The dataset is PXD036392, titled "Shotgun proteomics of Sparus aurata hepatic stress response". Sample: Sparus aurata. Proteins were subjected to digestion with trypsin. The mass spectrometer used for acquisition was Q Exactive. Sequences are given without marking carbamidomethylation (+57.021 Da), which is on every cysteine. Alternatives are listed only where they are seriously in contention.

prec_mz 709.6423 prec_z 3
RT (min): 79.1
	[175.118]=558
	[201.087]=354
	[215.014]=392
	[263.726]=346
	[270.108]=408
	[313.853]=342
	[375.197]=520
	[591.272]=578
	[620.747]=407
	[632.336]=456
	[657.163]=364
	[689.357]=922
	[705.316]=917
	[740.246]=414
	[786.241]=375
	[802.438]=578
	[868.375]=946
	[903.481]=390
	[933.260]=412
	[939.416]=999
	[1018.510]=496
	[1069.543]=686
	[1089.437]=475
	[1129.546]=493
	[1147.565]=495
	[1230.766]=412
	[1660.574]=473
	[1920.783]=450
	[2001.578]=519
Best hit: SPGDPYLEDDVAYNSEAER
Confidence in the match: high, 90%
Other candidates: none found
Modifications: none
Chemical formula: C90H131N23O37
Calculated mass: 2125.9076 Da
Error: -1.2 ppm
Share of listed intensity explained: 36%
Bond coverage: 7 of 18
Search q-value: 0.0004
Taxon: Sparus aurata
Neutral mass: 2125.905 Da
Fragment annotation:
175.118,y1
270.108,internal PGD
375.197,y3
591.272,y5
705.316,y6
868.375,y7
939.416,y8
1089.437,b10